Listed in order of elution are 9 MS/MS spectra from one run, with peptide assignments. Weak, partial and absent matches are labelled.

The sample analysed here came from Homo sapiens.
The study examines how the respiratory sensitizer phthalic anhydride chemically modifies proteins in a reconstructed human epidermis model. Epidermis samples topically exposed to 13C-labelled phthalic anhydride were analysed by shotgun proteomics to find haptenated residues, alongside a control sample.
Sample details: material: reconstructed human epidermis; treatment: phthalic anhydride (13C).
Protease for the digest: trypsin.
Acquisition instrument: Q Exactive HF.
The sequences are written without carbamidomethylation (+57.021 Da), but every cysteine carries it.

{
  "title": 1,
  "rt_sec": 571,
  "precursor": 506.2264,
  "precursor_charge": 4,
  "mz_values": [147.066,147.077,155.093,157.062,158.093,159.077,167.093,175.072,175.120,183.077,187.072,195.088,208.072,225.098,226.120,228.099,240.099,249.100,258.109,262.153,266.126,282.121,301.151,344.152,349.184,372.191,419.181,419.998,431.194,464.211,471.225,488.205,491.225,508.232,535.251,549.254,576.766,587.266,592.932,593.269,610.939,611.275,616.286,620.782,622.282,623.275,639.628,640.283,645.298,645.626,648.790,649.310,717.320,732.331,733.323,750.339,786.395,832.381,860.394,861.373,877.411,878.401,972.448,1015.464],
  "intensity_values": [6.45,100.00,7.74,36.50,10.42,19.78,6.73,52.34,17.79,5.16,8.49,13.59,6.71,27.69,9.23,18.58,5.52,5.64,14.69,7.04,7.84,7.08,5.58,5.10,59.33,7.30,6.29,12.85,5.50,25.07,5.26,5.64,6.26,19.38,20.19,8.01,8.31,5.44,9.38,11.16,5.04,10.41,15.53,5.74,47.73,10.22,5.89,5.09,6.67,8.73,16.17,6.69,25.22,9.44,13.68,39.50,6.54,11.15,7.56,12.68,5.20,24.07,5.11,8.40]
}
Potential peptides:
1. SSAGER(cit)HGSHHQQSADSSR (80%)
2. SSAGERHGSHHQQSADSSR selected as M+1 (5%)
Either deamidation, or the instrument picked a heavier isotope.
Peaks accounted for, assuming the first: {"147.077": "a(2)", "157.062": "b(2)-18", "158.093": "y(1)-17", "159.077": "internal-SA", "167.093": "internal-HG-28", "175.072": "b(2)", "175.120": "y(1)", "187.072": "internal-GE", "195.088": "internal-HG", "225.098": "internal-SH", "228.099": "b(3)-18", "240.099": "internal-AGE-18", "258.109": "internal-AGE", "262.153": "y(2)", "266.126": "internal-HQ", "282.121": "internal-HGS", "349.184": "y(3)", "419.181": "internal-HGSH", "431.194": "y(8)-17(2+)", "464.211": "y(4)", "508.232": "y(9)(2+)", "535.251": "y(5)", "576.766": "y(10)(2+)", "592.932": "y(16)(3+)", "593.269": "y(16)(3+) isotope", "611.275": "y(11)-18(2+)", "622.282": "y(6)", "640.283": "y(12)-17(2+)", "645.626": "y(18)(3+)", "648.790": "y(12)(2+)", "717.320": "y(13)(2+)", "732.331": "y(7)-18", "733.323": "y(7)-17", "750.339": "y(7)", "860.394": "y(15)(2+)", "861.373": "y(8)-17", "878.401": "y(8)", "1015.464": "y(9)"}

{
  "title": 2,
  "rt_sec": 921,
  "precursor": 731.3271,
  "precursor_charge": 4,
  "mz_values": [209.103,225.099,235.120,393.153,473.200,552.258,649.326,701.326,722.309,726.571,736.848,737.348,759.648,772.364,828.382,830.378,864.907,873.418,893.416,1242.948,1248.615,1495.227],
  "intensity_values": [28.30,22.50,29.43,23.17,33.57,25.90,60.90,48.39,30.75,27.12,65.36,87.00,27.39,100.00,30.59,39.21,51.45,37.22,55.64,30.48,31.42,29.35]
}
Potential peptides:
1. QSGTHHAENSSGGQAASSHEQARSSAGER selected as M+1 (55%)
Peaks accounted for: {"209.103": "internal-HA", "225.099": "internal-SH", "473.200": "b(9)-17(2+)", "701.326": "y(13)(2+)", "726.571": "p-18(4+)", "736.848": "y(14)(2+)", "737.348": "y(14)(2+) isotope", "772.364": "y(15)(2+)", "864.907": "y(17)(2+)", "893.416": "y(18)(2+)"}

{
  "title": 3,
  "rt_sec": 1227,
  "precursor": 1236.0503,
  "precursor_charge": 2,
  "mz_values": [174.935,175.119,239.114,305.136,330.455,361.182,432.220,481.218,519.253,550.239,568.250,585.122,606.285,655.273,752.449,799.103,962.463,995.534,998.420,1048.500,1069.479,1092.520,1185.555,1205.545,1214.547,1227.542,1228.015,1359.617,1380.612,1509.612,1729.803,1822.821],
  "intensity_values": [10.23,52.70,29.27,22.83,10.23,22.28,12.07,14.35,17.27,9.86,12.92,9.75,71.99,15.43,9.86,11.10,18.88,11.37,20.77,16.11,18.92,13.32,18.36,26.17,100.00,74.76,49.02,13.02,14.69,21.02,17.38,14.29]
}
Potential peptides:
1. HTQNSSSGQAASSHEQ(deam)ARSSAGER (60%)
2. HTQNSSSGQAASSHEQARSSAGER selected as M+1 (25%)
Either deamidation, or the instrument picked a heavier isotope.
Peaks accounted for, assuming the first: {"175.119": "y(1)", "239.114": "b(2)", "361.182": "y(3)", "432.220": "y(4)", "481.218": "b(4)", "519.253": "y(5)", "550.239": "b(5)-18", "568.250": "b(5)", "606.285": "y(6)", "655.273": "b(6)", "962.463": "y(9)", "998.420": "b(10)", "1069.479": "b(11)", "1227.542": "p-17(2+)", "1380.612": "b(14)", "1509.612": "b(15)", "1729.803": "y(17)"}

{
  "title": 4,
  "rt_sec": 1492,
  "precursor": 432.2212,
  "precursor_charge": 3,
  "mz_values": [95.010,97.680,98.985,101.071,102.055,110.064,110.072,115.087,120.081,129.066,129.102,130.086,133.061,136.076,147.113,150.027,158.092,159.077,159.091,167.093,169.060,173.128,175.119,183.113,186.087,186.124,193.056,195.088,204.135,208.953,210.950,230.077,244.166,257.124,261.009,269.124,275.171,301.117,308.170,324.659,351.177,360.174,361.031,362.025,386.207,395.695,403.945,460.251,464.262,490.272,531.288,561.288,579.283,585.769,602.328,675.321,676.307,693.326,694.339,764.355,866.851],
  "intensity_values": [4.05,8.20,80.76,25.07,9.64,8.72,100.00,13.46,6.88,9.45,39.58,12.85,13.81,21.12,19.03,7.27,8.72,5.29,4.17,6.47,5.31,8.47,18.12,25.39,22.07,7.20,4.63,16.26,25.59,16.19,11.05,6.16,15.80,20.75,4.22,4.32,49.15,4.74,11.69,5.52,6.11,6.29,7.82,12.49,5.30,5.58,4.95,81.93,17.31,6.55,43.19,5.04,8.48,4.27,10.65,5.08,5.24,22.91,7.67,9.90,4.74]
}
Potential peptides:
1. LGHGVN(deam)NAAGQAGK (80%)
2. LGHGVNN(deam)AAGQAGK (20%)
The fragments leave the site open.
Peaks accounted for, assuming the first: {"101.071": "immonium Q", "110.072": "immonium H", "129.066": "internal-AG", "129.102": "y(1)-18", "130.086": "y(1)-17", "147.113": "y(1)", "158.092": "internal-NA-28", "167.093": "internal-GH-28", "186.087": "internal-NA", "186.124": "y(2)-18", "195.088": "internal-GH", "204.135": "y(2)", "230.077": "internal-N(deam)N", "257.124": "internal-NAA", "275.171": "y(3)", "301.117": "internal-N(deam)NA", "308.170": "b(3)", "351.177": "internal-GHGV", "386.207": "y(4)-17", "460.251": "y(5)", "464.262": "b(5)", "531.288": "y(6)", "561.288": "b(6)-18", "579.283": "b(6)", "602.328": "y(7)", "675.321": "b(7)-18", "676.307": "b(7)-17", "693.326": "b(7)", "764.355": "b(8)"}

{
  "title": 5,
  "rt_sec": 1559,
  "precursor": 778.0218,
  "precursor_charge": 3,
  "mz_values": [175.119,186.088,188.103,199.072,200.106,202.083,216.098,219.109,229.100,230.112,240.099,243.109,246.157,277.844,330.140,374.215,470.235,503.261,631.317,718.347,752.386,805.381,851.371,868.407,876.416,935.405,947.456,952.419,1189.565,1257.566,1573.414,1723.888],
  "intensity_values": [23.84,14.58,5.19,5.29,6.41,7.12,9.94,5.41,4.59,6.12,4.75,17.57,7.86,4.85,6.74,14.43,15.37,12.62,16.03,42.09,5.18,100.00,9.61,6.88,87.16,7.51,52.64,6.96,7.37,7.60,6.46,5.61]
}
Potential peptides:
1. QSGTR(cit)HAETSSGGQAASSQEQAR (90%)
Backbone bonds with an ion: 12 of 22
Order taken from the database: Q1-S2, G3-S11
Peaks accounted for: {"175.119": "y(1)", "186.088": "internal-GQ", "188.103": "a(2)", "199.072": "b(2)-17", "202.083": "internal-SGG", "216.098": "b(2)", "230.112": "internal-AAS", "243.109": "internal-GGQ", "246.157": "y(2)", "330.140": "internal-SGGQ", "374.215": "y(3)", "503.261": "y(4)", "631.317": "y(5)", "718.347": "y(6)", "805.381": "y(7)", "851.371": "b(18)(2+)", "876.416": "y(8)", "947.456": "y(9)", "952.419": "b(9)-17", "1189.565": "y(12)", "1257.566": "b(13)"}

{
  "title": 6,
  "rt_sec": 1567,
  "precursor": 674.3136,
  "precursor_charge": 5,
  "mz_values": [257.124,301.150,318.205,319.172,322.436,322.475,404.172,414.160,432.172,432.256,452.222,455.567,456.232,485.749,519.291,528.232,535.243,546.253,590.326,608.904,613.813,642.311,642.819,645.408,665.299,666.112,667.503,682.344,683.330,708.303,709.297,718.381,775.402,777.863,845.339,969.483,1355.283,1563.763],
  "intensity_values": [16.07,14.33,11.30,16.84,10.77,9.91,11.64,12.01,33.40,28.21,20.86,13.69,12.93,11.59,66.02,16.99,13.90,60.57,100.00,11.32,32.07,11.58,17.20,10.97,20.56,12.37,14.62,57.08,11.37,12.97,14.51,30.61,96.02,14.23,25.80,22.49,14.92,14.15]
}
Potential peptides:
1. SSAGERHGSHHQ(deam)QSADSSRHSGIGHGQASSAVR selected as M+1 (35%)
2. SSAGERHGSHHQQ(deam)SADSSRHSGIGHGQASSAVR selected as M+1 (30%)
3. SSAGERHGSHHQQSADSSRHSGIGHGQASSAVR selected as M+2 (20%)
Either deamidation, or the instrument picked a heavier isotope.
Peaks accounted for, assuming the first: {"257.124": "internal-GQA", "414.160": "b(5)-18", "432.172": "b(5)", "432.256": "y(4)", "519.291": "y(5)", "590.326": "y(6)", "613.813": "y(13)(2+)", "682.344": "y(14)(2+)", "708.303": "b(7)-17", "718.381": "y(7)", "775.402": "y(8)", "969.483": "y(10)"}

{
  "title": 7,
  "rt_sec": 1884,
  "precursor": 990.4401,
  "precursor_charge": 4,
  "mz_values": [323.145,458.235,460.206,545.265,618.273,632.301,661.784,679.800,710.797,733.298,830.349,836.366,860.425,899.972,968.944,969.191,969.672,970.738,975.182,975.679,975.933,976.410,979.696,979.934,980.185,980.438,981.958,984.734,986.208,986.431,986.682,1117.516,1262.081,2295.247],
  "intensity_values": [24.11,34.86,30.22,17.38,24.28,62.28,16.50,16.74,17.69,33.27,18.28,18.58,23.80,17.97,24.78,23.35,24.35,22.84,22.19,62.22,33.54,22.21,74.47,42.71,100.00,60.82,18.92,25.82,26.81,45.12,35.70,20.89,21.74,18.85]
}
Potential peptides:
1. AGHGHSADSSRQSGTPHAETSSGGQAASSHEQ(deam)ARSSPGER selected as M+1 (25%)
2. AGHGHSADSSRQ(deam)SGTPHAETSSGGQAASSHEQARSSPGER selected as M+1 (15%)
3. AGHGHSADSSRQSGTPHAETSSGGQ(deam)AASSHEQARSSPGER selected as M+1 (10%)
4. AGHGHSADSSRQSGTPHAETSSGGQAASSHEQARSSPGER selected as M+2 (10%)
Either deamidation, or the instrument picked a heavier isotope.
Peaks accounted for, assuming the first: {"323.145": "b(4)", "458.235": "y(4)", "460.206": "b(5)", "545.265": "y(5)", "618.273": "b(7)", "632.301": "y(6)", "733.298": "b(8)", "986.431": "b(20)(2+)", "1117.516": "y(10)"}

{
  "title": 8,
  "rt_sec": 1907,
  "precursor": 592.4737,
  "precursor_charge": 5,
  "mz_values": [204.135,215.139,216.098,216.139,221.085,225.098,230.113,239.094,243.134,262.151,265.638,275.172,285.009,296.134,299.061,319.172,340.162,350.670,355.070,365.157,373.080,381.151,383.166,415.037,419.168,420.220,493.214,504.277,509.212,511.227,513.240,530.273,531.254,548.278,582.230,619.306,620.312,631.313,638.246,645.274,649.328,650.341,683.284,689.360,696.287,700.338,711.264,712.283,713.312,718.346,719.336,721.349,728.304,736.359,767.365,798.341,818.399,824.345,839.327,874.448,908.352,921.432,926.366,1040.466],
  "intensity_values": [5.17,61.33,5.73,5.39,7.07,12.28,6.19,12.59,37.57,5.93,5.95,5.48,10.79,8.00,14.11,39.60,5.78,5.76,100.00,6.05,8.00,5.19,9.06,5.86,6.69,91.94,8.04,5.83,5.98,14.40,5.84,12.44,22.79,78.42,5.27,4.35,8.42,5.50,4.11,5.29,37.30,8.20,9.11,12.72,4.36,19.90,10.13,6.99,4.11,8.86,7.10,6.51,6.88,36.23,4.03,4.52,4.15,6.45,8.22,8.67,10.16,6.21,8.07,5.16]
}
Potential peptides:
1. LETTHGQTGDTTRHGHSGYGQSTQTGSR selected as M+1 (50%)
2. LETTHGQTGDTTR(cit)HGHSGYGQSTQTGSR (35%)
Peaks accounted for, assuming the first: {"215.139": "a(2)", "216.098": "internal-QS", "225.098": "internal-HS", "230.113": "internal-QT", "243.134": "b(2)", "262.151": "y(2)", "265.638": "y(5)-18(2+)", "296.134": "internal-THG", "319.172": "y(3)", "340.162": "internal-TTH", "420.220": "y(4)", "530.273": "y(5)-18", "531.254": "y(5)-17", "548.278": "y(5)", "631.313": "y(6)-18", "649.328": "y(6)", "718.346": "y(7)-18", "719.336": "y(7)-17", "736.359": "y(7)", "767.365": "b(7)", "921.432": "y(9)", "1040.466": "b(10)"}

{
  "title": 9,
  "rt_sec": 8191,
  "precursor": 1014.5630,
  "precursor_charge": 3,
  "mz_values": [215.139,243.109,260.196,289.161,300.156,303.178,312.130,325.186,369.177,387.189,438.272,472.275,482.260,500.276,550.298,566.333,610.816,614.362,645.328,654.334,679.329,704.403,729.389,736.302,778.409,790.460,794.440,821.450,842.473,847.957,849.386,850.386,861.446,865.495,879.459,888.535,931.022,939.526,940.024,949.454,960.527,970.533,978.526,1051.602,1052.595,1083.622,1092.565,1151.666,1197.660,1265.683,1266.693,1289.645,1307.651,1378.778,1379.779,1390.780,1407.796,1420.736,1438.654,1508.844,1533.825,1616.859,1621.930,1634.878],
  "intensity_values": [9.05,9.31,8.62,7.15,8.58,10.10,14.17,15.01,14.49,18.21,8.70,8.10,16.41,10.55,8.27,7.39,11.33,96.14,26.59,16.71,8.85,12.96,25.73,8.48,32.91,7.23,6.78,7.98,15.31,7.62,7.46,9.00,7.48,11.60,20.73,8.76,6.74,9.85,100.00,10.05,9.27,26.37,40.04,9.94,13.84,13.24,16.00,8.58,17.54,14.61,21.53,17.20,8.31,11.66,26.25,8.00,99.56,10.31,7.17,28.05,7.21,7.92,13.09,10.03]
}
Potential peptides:
1. DPKISTSLPVLDLIDAIQPGSINYDLLK selected as M+3 (65%)
Peaks accounted for: {"260.196": "y(2)", "729.389": "b(7)", "821.450": "y(15)-18(2+)", "842.473": "b(8)", "939.526": "b(9)", "960.527": "b(18)(2+)", "1151.666": "b(11)", "1266.693": "b(12)", "1379.779": "b(13)"}